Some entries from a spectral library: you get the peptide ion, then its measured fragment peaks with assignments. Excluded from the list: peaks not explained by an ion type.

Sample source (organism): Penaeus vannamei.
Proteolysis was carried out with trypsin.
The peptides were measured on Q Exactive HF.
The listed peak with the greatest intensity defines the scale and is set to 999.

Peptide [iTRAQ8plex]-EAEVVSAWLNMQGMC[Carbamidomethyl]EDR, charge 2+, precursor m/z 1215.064
112.087 36 R-17 immonium
158.092 40 y(1)-17
159.092 64 W immonium
175.119 520 y(1)
273.119 22 y(2)-17
290.146 137 y(2)
405.107 21 internal C[Carbamidomethyl]ED
406.258 88 a(1)
419.189 32 y(3)
434.253 992 b(1)
477.295 79 a(2)
505.290 404 b(2)
562.197 42 y(4)-17
579.219 74 y(4)
606.339 156 a(3)
616.319 27 b(3)-18
634.333 999 b(3)
705.406 155 a(4)
710.265 33 y(5)
733.402 699 b(4)
767.280 182 y(6)
832.470 434 b(5)
878.305 48 y(7)-17
895.337 97 y(7)
901.490 145 b(6)-18
919.501 171 b(6)
972.528 203 b(7)-18
990.539 158 b(7)
1026.379 95 y(8)
1123.396 50 y(9)-17
1140.421 205 y(9)
1148.625 55 a(8)
1176.621 87 b(8)
1206.062 58 precursor-18^2+
1206.554 105 precursor-17^2+
1253.508 182 y(10)
1289.697 68 b(9)
1403.751 36 b(10)
1439.585 188 y(11)
1510.626 145 y(12)
1534.793 27 b(11)
1580.647 26 y(13)-17
1597.658 352 y(13)
1696.731 200 y(14)
1795.802 103 y(15)
1924.838 48 y(16)
1995.889 120 y(17)
Confidence in the match: confident

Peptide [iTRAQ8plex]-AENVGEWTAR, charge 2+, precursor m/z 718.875
112.087 123 R-17 immonium
158.093 134 y(1)-17
159.092 298 W immonium
175.119 999 y(1)
246.156 153 y(2)
330.177 93 y(3)-17
347.203 109 y(3)
348.250 98 a(1)
376.246 871 b(1)
477.291 85 a(2)
505.288 334 b(2)
516.258 114 y(4)-17
522.739 76 y(9)-17^2+
533.282 558 y(4)
619.334 351 b(3)
700.382 92 b(4)-18
701.377 85 b(4)-17
709.868 150 precursor-18^2+
710.366 297 precursor-17^2+
775.419 141 b(5)
818.408 194 y(7)
876.468 92 a(6)
904.463 449 b(6)
915.441 85 y(8)-17
932.458 542 y(8)
1061.501 595 y(9)
1090.546 92 b(7)
Confidence in the match: confident

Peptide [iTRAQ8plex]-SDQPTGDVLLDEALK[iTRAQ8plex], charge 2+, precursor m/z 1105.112
371.155 93 internal PTGD
392.242 166 b(1)
451.315 773 y(1)
470.223 43 internal PTGDV
489.263 71 b(2)-18
507.269 999 b(2)
564.401 130 y(2)
607.335 96 a(3)
635.329 532 b(3)
635.439 109 y(3)
764.481 173 y(4)
833.435 62 b(5)
879.514 96 y(5)
890.454 41 b(6)
992.597 65 y(6)
1005.476 321 b(7)
1204.745 67 y(8)
1217.628 143 b(9)
1330.716 60 b(10)
1445.738 105 b(11)
1574.867 126 y(12)
1645.814 39 b(13)
1685.931 40 y(13)-17
Confidence in the match: confident

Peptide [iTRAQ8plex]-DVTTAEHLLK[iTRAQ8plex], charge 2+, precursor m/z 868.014
110.072 254 H immonium
305.210 190 intact tag
420.237 999 b(1)
451.316 595 y(1)
491.312 77 a(2)
519.304 252 b(2)
520.766 44 b(7)-18^2+
529.773 413 b(7)^2+
564.400 313 y(2)
577.312 49 b(8)-18^2+
586.315 188 b(8)^2+
602.341 51 b(3)-18
620.351 135 b(3)
642.852 79 b(9)^2+
677.487 170 y(3)
703.391 46 b(4)-18
721.403 106 b(4)
764.442 40 a(5)
774.426 57 b(5)-18
792.440 153 b(5)
814.546 224 y(4)
859.006 112 precursor-18^2+
921.481 435 b(6)
943.581 84 y(5)
1014.618 69 y(6)
1030.547 86 a(7)
1058.541 319 b(7)
1115.677 64 y(7)
1143.629 55 a(8)
1171.620 241 b(8)
1216.719 162 y(8)
1284.710 201 b(9)
1315.789 152 y(9)
Confidence in the match: confident